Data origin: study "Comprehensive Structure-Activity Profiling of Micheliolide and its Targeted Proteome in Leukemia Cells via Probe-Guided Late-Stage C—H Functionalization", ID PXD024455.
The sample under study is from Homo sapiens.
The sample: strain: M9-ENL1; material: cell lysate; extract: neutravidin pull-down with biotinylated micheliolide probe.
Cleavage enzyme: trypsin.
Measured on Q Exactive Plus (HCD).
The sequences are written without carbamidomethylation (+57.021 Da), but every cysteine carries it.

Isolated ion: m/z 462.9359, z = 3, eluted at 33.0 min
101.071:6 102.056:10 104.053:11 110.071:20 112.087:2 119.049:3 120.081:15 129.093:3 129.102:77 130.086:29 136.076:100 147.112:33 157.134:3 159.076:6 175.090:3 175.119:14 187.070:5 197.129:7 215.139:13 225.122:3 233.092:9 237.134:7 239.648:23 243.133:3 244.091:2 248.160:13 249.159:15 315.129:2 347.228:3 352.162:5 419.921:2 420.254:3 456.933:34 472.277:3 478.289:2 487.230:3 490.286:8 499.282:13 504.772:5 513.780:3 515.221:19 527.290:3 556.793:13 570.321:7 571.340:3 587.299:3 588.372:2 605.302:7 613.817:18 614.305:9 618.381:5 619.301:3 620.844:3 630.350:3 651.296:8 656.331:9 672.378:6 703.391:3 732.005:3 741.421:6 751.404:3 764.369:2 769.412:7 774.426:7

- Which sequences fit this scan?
    ELREQLKELTK, probability 99%

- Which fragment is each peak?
  y(1) +K 147.112, y(2) +T 248.160, y(4) +EL 490.286, y(5) +K 618.381, y(10)^3 419.921, b(2) +EL 243.133, b(5) +REQ 656.331, b(6) +L 769.412, b(8)^2 +KE 513.780, b(9)^2 +L 570.321, b(10)^2 +T 620.844, y(1)-18 129.102, y(1)-17 130.086, y(4)-18 472.277, y(4)-17^2 237.134, b(2)-18 225.122, b(6)-18 751.404, b(8)-18^2 504.772, a(1) 102.056, a(2) 215.139, a(6) 741.421, prec-18^3 456.933, EQLK internal 499.282, LREQ internal 527.290, Imm-Q 101.071, Imm-R-17 112.087, y(10)^3 M+1 420.254